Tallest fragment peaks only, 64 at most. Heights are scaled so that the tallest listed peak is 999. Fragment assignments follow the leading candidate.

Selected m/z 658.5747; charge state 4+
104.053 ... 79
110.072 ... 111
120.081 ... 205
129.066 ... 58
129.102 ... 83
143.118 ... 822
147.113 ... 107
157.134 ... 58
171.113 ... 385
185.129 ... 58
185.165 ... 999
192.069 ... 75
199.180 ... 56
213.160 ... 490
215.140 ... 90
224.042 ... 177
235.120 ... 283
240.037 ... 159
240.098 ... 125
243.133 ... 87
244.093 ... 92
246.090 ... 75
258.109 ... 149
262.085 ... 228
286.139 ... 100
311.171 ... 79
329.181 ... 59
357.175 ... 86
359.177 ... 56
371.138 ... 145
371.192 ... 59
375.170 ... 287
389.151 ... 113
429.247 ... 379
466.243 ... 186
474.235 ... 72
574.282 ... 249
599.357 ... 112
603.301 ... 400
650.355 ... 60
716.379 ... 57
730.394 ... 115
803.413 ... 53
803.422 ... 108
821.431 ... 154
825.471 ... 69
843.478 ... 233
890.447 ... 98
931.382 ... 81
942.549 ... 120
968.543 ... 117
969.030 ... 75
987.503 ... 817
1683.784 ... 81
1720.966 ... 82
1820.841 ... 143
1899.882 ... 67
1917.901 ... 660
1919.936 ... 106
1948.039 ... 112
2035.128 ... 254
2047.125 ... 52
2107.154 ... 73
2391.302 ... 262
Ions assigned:
y4 466.243
y5 603.301
y6 716.379
y7 803.413
y8 890.447
y9 987.503
y16 1683.784
y17 1820.841
y18 1917.901
b2 213.160
y18-H2O 1899.882
a2 185.165
internal-EQM-H2O 371.138
internal-LEQ 371.192
internal-EQM 389.151
M immonium 104.053
H immonium 110.072
F immonium 120.081
Top candidate: VLEQMIPHFSGSFGNPSSIHSFGR (good, 90%)
Modifications: none | Calculated mass: 2630.2700 Da | Matched intensity: 41% | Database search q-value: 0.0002 | Protein: Putative cysteine desulfurase IscS 1 (iscS1, O34599) | Position in protein: 18-41 | Taxon: Bacillus subtilis | Precursor neutral mass: 2630.270 Da

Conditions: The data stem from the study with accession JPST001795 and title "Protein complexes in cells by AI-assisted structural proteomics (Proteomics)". The sample derives from Bacillus subtilis subsp. subtilis str. 168. The sample: strain: 168. The peptides come from proteins digested with trypsin. Tandem mass spectra were obtained on Q Exactive.